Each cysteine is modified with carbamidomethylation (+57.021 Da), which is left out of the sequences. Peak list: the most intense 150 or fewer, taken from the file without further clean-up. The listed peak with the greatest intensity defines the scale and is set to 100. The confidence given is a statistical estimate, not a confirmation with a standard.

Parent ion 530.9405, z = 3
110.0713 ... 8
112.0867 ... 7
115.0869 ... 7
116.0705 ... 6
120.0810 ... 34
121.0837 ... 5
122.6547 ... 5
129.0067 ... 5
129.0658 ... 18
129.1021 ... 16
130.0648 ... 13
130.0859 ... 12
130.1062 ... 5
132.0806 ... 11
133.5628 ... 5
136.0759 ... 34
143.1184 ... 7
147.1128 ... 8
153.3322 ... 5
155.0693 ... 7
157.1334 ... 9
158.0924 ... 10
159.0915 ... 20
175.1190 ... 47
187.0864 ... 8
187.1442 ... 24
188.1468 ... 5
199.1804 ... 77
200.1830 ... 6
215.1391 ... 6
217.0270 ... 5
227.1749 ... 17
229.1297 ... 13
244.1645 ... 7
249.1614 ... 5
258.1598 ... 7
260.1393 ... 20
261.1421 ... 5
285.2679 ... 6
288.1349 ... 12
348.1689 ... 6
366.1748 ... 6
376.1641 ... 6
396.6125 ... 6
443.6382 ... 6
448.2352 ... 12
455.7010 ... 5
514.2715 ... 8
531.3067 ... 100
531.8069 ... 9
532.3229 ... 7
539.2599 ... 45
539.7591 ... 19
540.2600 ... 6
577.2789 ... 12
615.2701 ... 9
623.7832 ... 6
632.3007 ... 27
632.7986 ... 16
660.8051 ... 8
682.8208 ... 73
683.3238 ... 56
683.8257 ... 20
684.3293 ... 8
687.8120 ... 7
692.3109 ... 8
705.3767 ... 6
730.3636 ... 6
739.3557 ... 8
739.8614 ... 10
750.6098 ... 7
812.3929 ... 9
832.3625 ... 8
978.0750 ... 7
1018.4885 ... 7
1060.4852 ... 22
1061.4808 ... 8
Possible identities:
1. LITWGATRDEAMAR (99%)
Chemical formula: C68H111N21O21S
Bonds covered: 8 of 13
Precursor neutral mass: 1589.800 Da
Marked peaks:
- a2, 199.1804
- y12^2, 682.8208
- y12^2 isotope, 683.3238
- y1, 175.1190
- y10^2, 539.2599
- y11^2, 632.3007
- IT-CO internal, 187.1442
- y10-NH3, 1060.4852
- imm W, 159.0915
- y12^2 2nd isotope, 683.8257
- TW-CO internal, 260.1393
- y10^2 isotope, 539.7591
- GA internal, 129.0658
- b2, 227.1749
- y11^2 isotope, 632.7986
- y2-NH3, 229.1297
- TW internal, 288.1349
- y5, 577.2789
- y4, 448.2352
- y1-NH3, 158.0924
- y13^2 isotope, 739.8614
- y12^2 3rd isotope, 684.3293
- y13^2, 739.3557
- y10-NH3 isotope, 1061.4808
- y6, 692.3109
- imm R-NH3, 112.0867
- y11-NH3^2, 623.7832
- a2 isotope, 200.1830
- y13-H2O^2, 730.3636
- IT internal, 215.1391
- y10^2 2nd isotope, 540.2600
- TW-CO internal isotope, 261.1421
- IT-CO internal isotope, 188.1468

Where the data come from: Enzyme: trypsin. Measured on Q Exactive (HCD).